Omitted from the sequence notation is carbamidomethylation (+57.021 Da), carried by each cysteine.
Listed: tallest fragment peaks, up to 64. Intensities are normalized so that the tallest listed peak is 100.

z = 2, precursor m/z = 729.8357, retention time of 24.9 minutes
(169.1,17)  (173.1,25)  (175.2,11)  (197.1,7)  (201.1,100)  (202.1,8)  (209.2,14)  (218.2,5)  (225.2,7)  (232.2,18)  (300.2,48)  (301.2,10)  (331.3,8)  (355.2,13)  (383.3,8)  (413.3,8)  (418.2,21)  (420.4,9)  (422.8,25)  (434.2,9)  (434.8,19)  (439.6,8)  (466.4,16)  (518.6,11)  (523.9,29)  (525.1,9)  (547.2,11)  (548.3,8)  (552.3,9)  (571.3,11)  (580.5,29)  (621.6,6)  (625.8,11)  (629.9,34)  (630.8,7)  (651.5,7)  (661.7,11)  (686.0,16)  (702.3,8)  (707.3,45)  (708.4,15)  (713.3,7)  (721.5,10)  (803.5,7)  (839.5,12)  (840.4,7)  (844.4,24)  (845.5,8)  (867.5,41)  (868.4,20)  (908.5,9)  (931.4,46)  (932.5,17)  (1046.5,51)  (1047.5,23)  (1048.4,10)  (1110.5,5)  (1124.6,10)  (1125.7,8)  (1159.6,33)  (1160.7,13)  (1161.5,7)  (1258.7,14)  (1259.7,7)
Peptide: AEVLDSHCESVGR
Probability: 99%
Elemental formula: C58H95N19O23S
Error: -0.0 ppm
Intensity explained: 64%
Backbone bonds with an ion: 11 of 12
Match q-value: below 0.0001
Residues whose order the peaks leave open: A1-E2
Peak annotations:
(169.1,17)(?)  (173.1,25)(a2)  (175.2,11)(y1)  (197.1,7)(?)  (201.1,100)(b2)  (202.1,8)(?)  (209.2,14)(?)  (218.2,5)(?)  (225.2,7)(?)  (232.2,18)(y2)  (300.2,48)(b3)  (301.2,10)(?)  (331.3,8)(y3)  (355.2,13)(?)  (383.3,8)(?)  (413.3,8)(b4)  (418.2,21)(y4)  (420.4,9)(?)  (422.8,25)(y7^2)  (434.2,9)(?)  (434.8,19)(?)  (439.6,8)(?)  (466.4,16)(y8^2)  (518.6,11)(?)  (523.9,29)(y9^2)  (525.1,9)(?)  (547.2,11)(y5)  (548.3,8)(?)  (552.3,9)(?)  (571.3,11)(y10-H2O^2)  (580.5,29)(y10^2)  (621.6,6)(?)  (625.8,11)(?)  (629.9,34)(y11^2)  (630.8,7)(?)  (651.5,7)(?)  (661.7,11)(?)  (686.0,16)(?)  (702.3,8)(?)  (707.3,45)(y6)  (708.4,15)(y6 isotope)  (713.3,7)(?)  (721.5,10)(?)  (803.5,7)(?)  (839.5,12)(?)  (840.4,7)(?)  (844.4,24)(y7)  (845.5,8)(y7 isotope)  (867.5,41)(?)  (868.4,20)(?)  (908.5,9)(?)  (931.4,46)(y8)  (932.5,17)(y8 isotope)  (1046.5,51)(y9)  (1047.5,23)(y9 isotope)  (1048.4,10)(?)  (1110.5,5)(b10-H2O)  (1124.6,10)(?)  (1125.7,8)(?)  (1159.6,33)(y10)  (1160.7,13)(y10 isotope)  (1161.5,7)(?)  (1258.7,14)(y11)  (1259.7,7)(y11 isotope)

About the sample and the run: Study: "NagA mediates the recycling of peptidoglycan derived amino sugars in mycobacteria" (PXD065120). The sample was prepared from Mycolicibacterium smegmatis. Sample details: material: whole cells; medium: Middlebrook 7H9; time: mid-exponential phase (OD600 0.8); genotype: wild type. Protease: trypsin. The mass spectrometer used for acquisition was Orbitrap Fusion. Expect fragment mass errors of up to 0.5 m/z.